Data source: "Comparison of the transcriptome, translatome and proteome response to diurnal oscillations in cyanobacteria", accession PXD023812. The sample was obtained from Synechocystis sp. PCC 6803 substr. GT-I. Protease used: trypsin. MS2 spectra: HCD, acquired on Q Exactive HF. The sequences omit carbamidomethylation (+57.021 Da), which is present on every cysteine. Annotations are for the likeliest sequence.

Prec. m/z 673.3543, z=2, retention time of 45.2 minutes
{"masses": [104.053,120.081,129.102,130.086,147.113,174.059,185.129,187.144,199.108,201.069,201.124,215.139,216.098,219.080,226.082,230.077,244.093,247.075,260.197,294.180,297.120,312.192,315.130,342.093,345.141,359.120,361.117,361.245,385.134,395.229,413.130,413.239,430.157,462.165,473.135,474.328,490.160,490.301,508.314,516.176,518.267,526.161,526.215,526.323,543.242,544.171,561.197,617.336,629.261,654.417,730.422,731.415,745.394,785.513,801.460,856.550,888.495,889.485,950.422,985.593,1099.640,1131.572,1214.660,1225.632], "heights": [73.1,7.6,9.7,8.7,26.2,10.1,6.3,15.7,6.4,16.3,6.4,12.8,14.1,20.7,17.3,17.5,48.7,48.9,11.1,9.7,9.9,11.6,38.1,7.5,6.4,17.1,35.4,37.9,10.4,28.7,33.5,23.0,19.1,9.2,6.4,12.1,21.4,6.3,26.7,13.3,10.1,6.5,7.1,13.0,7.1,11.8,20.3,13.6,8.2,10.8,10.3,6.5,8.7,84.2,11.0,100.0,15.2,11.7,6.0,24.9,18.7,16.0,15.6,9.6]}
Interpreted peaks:
y8 856.550
y7 785.513
imm. M 104.053
b2 247.075
internal NE 244.093
internal NEA 315.130
y3 361.245
b3 361.117
y1 147.113
y9 985.593
internal PTIT 413.239
b4 490.160
a2 219.080
b5 561.197
internal DNEA 430.157
y10 1099.640
internal DN 230.077
internal NE-H2O 226.082
internal DNE 359.120
internal TI-CO 187.144
y11 1214.660
internal NE-CO 216.098
internal PTITI 526.323
internal TI 215.139
y4 474.328
b5-NH3 544.171
internal LPT 312.192
y2 260.197
y6-H2O 654.417
internal NEA-H2O 297.120
y1-H2O 129.102
internal LPT-H2O 294.180
a4 462.165
y1-NH3 130.086
internal PT 199.108
b4-NH3 473.135
internal AL 185.129
ID: MDNEALPTITIK
Probability correct: 99%
Other candidates: none found
PTMs: none
Chemical formula: C58H100N14O20S
Calculated mass: 1344.6959 Da
Intensity explained: 73%
Protein's organism: Synechocystis sp.